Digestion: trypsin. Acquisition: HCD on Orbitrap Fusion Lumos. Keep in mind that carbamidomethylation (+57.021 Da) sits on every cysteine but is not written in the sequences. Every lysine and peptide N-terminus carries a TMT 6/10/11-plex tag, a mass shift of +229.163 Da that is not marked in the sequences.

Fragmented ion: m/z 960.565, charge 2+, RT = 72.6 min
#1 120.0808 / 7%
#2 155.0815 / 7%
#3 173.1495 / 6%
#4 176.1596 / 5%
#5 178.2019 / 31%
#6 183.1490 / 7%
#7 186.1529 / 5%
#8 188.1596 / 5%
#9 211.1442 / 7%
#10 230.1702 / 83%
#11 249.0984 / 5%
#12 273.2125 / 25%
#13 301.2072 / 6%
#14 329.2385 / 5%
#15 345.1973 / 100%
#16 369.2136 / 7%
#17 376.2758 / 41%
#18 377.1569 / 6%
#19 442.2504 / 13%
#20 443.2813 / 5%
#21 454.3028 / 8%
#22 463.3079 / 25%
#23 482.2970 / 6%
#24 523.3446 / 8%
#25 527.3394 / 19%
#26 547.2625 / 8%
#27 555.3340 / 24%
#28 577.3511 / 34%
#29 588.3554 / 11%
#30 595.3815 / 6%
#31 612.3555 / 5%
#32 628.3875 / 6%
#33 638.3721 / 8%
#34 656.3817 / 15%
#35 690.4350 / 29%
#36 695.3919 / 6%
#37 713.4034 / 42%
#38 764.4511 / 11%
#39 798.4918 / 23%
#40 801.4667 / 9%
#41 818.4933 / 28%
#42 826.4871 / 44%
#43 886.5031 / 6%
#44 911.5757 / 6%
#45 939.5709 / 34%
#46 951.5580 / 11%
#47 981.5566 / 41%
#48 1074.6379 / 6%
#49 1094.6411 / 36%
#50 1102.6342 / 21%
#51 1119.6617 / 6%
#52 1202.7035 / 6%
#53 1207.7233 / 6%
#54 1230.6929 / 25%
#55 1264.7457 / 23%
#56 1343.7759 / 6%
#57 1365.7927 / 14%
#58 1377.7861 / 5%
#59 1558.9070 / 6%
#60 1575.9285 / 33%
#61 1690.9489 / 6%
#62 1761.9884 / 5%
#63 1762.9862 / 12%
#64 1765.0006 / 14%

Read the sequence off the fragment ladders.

The precursor's neutral mass is 1919.115 Da, given m/z 960.565 and charge 2+.

The y-ion series, read from the C-terminus, with a start of 19.018 (water plus a proton):
y1 376.2758: +357.2580 = K(+229.16)
y2 463.3079: +87.0321 = S
y3 577.3511: +114.0432 = N
y4 690.4350: +113.0839 = L/I
y5 818.4933: +128.0583 = Q
y6 981.5566: +163.0633 = Y
y7 1094.6411: +113.0845 = L/I
y8 1207.7233: +113.0822 = L/I
y9 1264.7457: +57.0224 = G
y10 1365.7927: +101.0470 = T
y12 1575.9285: +210.1358 = possibly L/I + P (order not shown)
The gap from the last y ion to the whole peptide (MH+) is 344.19, which corresponds to D with the terminal +229.16

From a start of one proton (1.007), the b ions read from the N-terminal end:
b1 345.1973: +344.1900 = D with the terminal +229.16
b2 442.2504: +97.0531 = P
b3 555.3340: +113.0836 = L/I
b4 656.3817: +101.0477 = T
b5 713.4034: +57.0217 = G
b6 826.4871: +113.0837 = L/I
b7 939.5709: +113.0838 = L/I
b8 1102.6342: +163.0633 = Y
b9 1230.6929: +128.0587 = Q
b10 1343.7759: +113.0830 = L/I
MH+ - H2O - last b ion: 558.34 = an unassigned stretch

With a calculated mass of 1919.113 Da, DPLTGILYQINSK is the matched peptide. The mass differences alone cannot distinguish L from I.

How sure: 99%
Peak annotations: y1 +K = 376.2758; y2 +S = 463.3079; y3 +N = 577.3511; y4 +I = 690.4350; y5 +Q = 818.4933; y6 +Y = 981.5566; y7 +L = 1094.6411; y8 +I = 1207.7233; y9 +G = 1264.7457; y10 +T = 1365.7927; y12 +PL = 1575.9285; b1 +D = 345.1973; b2 +P = 442.2504; b3 +L = 555.3340; b4 +T = 656.3817; b5 +G = 713.4034; b6 +I = 826.4871; b7 +L = 939.5709; b8 +Y = 1102.6342; b9 +Q = 1230.6929; b10 +I = 1343.7759; y5-NH3 = 801.4667; y12-NH3 = 1558.9070; b4-H2O = 638.3721; b5-H2O = 695.3919; a3 = 527.3394; a4 = 628.3875; a6 = 798.4918; a7 = 911.5757; a8 = 1074.6379; a9 = 1202.7035; parent-H2O++ = 951.5580; internal PL-CO = 183.1490; internal PL = 211.1442; internal PLTG = 369.2136; internal PLTGI = 482.2970; internal PLTGIL = 595.3815; whole tag = 230.1702